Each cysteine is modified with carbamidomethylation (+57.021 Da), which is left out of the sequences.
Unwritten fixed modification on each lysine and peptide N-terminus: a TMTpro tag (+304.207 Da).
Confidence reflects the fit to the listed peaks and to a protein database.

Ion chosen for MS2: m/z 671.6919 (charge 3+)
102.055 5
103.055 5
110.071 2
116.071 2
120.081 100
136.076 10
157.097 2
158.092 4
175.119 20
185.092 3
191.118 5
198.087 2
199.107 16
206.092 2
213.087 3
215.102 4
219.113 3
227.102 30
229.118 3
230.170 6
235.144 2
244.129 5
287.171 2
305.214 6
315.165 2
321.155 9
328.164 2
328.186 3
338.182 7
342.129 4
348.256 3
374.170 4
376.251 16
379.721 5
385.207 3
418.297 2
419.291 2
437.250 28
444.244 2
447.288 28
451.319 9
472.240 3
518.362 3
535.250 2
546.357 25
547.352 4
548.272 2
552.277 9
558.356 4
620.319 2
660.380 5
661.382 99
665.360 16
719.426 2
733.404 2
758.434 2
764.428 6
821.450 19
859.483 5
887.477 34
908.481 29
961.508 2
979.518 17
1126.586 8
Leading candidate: AAVDPEFASGVIDVYR
P(correct): 99%
Elemental formula: C85[13C]7H142N20[15N]2O28 | Precursor mass error: -0.0 ppm | Bond coverage: 15 of 15
Fragment annotation:
102.055 5 imm E
103.055 5 none
110.071 2 none
116.071 2 none
120.081 100 imm F
136.076 10 imm Y
157.097 2 int(GV)
158.092 4 y1-17
175.119 20 y1
185.092 3 int(DP-28)
191.118 5 int(FA-28)
198.087 2 none
199.107 16 int(PE-28)
206.092 2 none
213.087 3 int(DP)
215.102 4 int(VD)
219.113 3 int(FA)
227.102 30 int(PE)
229.118 3 int(ID)
230.170 6 none
235.144 2 none
244.129 5 int(SGV)
287.171 2 none
305.214 6 intact tag
315.165 2 int(ASGV)
321.155 9 y2-17
328.164 2 none
328.186 3 int(VID)
338.182 7 y2
342.129 4 int(DPE)
348.256 3 a1
374.170 4 int(PEF)
376.251 16 b1
379.721 5 none
385.207 3 int(GVID)
418.297 2 none
419.291 2 a2
437.250 28 y3
444.244 2 none
447.288 28 b2
451.319 9 none
472.240 3 none
518.362 3 a3
535.250 2 y4-17
546.357 25 b3
547.352 4 none
548.272 2 none
552.277 9 y4
558.356 4 none
620.319 2 none
660.380 5 none
661.382 99 b4
665.360 16 y5
719.426 2 none
733.404 2 none
758.434 2 b5
764.428 6 y6
821.450 19 y7
859.483 5 a6
887.477 34 b6
908.481 29 y8
961.508 2 y9-18
979.518 17 y9
1126.586 8 y10

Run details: Biological source: Arabidopsis thaliana. The digesting enzyme was trypsin. Instrument = Q Exactive HF; fragmentation = HCD.